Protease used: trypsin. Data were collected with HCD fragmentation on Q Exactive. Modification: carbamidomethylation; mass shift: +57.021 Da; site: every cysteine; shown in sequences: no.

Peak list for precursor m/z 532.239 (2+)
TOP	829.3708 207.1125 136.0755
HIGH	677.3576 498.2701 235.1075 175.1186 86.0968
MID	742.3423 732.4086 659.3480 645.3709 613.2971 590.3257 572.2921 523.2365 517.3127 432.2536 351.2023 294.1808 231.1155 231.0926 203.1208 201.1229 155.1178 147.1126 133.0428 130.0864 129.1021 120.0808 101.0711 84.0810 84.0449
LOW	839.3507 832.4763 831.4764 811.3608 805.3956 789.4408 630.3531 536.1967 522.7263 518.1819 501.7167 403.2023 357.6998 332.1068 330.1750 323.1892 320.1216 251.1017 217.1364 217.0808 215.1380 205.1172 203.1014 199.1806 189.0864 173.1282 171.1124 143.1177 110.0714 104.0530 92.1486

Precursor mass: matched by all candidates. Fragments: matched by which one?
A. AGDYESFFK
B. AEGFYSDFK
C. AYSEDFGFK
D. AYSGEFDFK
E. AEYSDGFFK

C, peptide AYSEDFGFK. Matched ions (b and y): 3 for A, 2 for B, 8 for C, 5 for D and 4 for E.

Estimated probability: 0.99
Peaks accounted for:
- 207.1125: a2
- 136.0755: Imm-Y
- 829.3708: y7
- 235.1075: b2
- 498.2701: y4
- 129.1021: y1-H2O
- 120.0808: Imm-F
- 351.2023: y3
- 613.2971: y5
- 147.1126: y1
- 523.2365: p-H2O++
- 742.3423: y6
- 294.1808: y2
- 84.0810: Imm-K-NH3
- 84.0449: Imm-E-H2O
- 130.0864: y1-NH3
- 332.1068: SED internal
- 251.1017: YS internal
- 217.0808: SE internal
- 189.0864: SE-CO internal
- 811.3608: y7-H2O
- 320.1216: DFG internal